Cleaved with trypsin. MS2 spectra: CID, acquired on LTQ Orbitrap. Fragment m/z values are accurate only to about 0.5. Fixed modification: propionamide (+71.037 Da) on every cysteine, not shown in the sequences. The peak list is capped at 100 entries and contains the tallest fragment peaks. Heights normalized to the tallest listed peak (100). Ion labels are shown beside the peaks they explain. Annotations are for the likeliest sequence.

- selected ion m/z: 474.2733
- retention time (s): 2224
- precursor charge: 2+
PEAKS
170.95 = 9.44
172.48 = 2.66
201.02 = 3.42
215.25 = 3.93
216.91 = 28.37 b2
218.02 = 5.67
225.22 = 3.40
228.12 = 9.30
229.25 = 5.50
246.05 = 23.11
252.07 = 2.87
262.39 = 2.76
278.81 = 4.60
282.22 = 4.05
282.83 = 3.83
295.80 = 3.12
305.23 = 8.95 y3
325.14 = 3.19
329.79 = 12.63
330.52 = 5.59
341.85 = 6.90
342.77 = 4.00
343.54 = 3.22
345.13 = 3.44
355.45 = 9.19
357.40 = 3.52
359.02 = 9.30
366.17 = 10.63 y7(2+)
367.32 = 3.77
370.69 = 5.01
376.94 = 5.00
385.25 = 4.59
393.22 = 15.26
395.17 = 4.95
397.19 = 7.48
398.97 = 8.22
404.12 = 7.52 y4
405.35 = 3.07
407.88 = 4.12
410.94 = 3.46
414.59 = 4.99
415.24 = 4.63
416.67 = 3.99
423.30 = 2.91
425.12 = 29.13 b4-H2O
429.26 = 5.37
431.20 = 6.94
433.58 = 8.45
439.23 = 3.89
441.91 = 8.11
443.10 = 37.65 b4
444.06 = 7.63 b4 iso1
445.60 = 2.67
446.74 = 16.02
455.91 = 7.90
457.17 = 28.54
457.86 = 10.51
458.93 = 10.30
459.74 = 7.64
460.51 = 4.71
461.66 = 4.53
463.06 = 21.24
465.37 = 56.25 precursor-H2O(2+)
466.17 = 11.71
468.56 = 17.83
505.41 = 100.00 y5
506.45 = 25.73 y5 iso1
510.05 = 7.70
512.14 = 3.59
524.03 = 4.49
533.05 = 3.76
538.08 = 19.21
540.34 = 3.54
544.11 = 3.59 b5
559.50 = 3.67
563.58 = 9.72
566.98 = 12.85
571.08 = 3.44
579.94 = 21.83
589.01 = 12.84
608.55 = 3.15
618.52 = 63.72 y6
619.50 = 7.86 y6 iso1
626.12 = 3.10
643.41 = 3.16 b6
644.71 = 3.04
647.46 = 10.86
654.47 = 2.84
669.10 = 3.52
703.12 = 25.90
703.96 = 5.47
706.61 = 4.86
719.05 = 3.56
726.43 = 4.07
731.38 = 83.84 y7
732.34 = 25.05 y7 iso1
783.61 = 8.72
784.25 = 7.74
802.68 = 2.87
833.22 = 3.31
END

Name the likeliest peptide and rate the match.
TDLITVTGK
Match confidence: near certain, 99%

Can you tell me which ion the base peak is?
The signal at m/z 505.41 is annotated y5: the last 5 residues (TVTGK), charge 1+.

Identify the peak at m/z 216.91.
The peak at m/z 216.91 belongs to b2, i.e. the first 2 residues (TD), charge 1+.

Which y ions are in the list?
y3, y4, y5, y6 and y7.

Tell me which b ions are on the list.
b2, b4, b5 and b6.